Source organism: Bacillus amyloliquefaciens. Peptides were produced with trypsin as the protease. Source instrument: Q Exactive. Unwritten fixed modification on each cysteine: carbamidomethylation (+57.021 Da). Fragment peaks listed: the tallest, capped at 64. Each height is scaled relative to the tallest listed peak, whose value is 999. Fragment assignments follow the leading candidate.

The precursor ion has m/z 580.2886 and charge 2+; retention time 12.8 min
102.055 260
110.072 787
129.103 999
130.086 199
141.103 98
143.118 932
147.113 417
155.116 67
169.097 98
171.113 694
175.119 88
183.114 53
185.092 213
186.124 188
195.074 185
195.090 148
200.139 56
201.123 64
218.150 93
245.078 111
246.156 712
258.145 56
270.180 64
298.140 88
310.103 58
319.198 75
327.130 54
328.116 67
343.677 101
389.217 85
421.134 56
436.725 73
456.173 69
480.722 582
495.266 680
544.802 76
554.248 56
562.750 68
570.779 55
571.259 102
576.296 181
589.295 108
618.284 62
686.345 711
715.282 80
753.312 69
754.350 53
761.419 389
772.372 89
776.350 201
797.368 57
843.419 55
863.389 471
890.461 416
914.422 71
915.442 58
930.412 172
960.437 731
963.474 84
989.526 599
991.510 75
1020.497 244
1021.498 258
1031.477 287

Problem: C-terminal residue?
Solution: Arginine, written R.

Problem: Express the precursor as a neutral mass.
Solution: With 1.00728 as the proton mass, (m/z − 1.00728) × 2 = 1158.563 Da.

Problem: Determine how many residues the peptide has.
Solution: 11 residues.

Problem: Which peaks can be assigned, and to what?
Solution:
mz,ion
175.119,y1 +R
246.156,y2 +A
618.284,y5 +QED
776.350,y7 +GT
863.389,y8 +S
960.437,y9 +P
480.722,y9^2+
1031.477,y10 +A
200.139,b2 +KA
914.422,b9
183.114,b2-NH3
102.055,E immonium

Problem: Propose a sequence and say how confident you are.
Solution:
1. KAPSGTQEDAR (99%)

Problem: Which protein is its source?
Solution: Pectate lyase (pel, B5LZ75), residues 121 to 131; number of other genes with the same peptide: 2.